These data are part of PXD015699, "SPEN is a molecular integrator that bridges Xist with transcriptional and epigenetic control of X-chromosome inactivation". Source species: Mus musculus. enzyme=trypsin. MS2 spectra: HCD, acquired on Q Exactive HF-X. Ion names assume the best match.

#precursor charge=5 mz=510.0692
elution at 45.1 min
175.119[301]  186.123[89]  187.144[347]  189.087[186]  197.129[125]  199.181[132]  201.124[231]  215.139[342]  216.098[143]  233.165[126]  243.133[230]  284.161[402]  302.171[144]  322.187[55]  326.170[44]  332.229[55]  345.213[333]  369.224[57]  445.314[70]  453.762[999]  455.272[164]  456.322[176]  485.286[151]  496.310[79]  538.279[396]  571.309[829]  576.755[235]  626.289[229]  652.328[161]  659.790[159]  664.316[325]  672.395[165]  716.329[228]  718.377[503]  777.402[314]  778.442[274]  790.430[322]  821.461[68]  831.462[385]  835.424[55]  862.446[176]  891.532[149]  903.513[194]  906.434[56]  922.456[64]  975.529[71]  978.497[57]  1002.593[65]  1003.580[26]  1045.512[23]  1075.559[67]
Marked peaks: 332.229 (y3 +GKK), 445.314 (y4 +L), 790.430 (y7 +SEE), 903.513 (y8 +L), 1002.593 (y9 +V), 201.124 (b2 +LS), 716.329 (b14 2+), 922.456 (b18 2+)
Best candidate: LSNADIHGVHSENGLVLSEELGKK (good)
Mods: none | Chemical formula: C109H180N32O38 | Calculated monoisotopic mass: 2545.3136 Da | Precursor mass error: -1.6 ppm | Share of listed intensity explained: 12% | Backbone bonds with an ion: 8 of 23 | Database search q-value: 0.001 | Organism: Mus musculus | Measured neutral mass: 2545.310 Da